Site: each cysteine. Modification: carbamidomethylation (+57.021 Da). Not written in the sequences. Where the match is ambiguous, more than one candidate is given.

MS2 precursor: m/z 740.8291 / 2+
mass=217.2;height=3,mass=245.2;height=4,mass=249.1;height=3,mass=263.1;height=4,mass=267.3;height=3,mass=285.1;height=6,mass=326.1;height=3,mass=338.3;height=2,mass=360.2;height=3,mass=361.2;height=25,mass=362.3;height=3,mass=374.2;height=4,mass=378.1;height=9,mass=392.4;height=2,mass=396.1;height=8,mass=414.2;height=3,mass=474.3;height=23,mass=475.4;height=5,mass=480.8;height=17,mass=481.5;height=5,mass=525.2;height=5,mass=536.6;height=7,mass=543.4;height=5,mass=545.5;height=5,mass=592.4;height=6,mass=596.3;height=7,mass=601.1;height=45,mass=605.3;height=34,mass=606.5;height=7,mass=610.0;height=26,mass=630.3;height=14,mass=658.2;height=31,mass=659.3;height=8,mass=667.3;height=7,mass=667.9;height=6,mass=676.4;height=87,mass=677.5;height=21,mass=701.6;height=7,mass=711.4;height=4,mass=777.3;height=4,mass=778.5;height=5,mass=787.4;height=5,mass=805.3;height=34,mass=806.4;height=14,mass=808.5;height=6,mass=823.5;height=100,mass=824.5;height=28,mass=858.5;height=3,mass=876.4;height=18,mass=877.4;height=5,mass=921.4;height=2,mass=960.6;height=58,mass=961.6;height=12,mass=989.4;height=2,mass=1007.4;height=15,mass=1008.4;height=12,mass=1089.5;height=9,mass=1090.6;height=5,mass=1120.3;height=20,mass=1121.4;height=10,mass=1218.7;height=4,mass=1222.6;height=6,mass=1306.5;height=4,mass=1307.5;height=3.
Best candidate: FDEQ(+0.98)HFAMIGER
Conf.: 0.98
Elemental formula: C65H93N17O21S | Calculated monoisotopic mass: 1479.6453 Da | Backbone bonds with an ion: 9 of 11 | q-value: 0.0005 | Precursor neutral mass: 1479.644 Da | Residues whose order the peaks leave open: F1-D2, G10-E11
Peaks accounted for: [(245.2, "b2-18"), (263.1, "b2"), (361.2, "y3"), (362.3, "y3+i"), (374.2, "b3-18"), (474.3, "y4"), (475.4, "y4+i"), (480.8, "y8^2"), (601.1, "y10-18^2"), (605.3, "y5"), (606.5, "y5+i"), (610.0, "y10^2"), (630.3, "a5"), (658.2, "b5"), (676.4, "y6"), (677.5, "y6+i"), (787.4, "b6-18"), (805.3, "b6"), (823.5, "y7"), (824.5, "y7+i"), (858.5, "b7-18"), (876.4, "b7"), (877.4, "b7+i"), (960.6, "y8"), (961.6, "y8+i"), (989.4, "b8-18"), (1007.4, "b8"), (1089.5, "y9"), (1090.6, "y9+i"), (1218.7, "y10"), (1306.5, "b11"), (1307.5, "b11+i")]

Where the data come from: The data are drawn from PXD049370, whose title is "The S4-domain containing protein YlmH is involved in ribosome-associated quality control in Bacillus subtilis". Species: Bacillus subtilis subsp. subtilis str. 168. Conditions of this sample: strain: 168; material: cells; medium: LB; extract: anti-FLAG affinity pull-down, in-gel tryptic digest. Peptides were produced with trypsin as the protease. The mass spectrometer was Q Exactive Plus. Expect fragment mass errors of up to 0.5 m/z.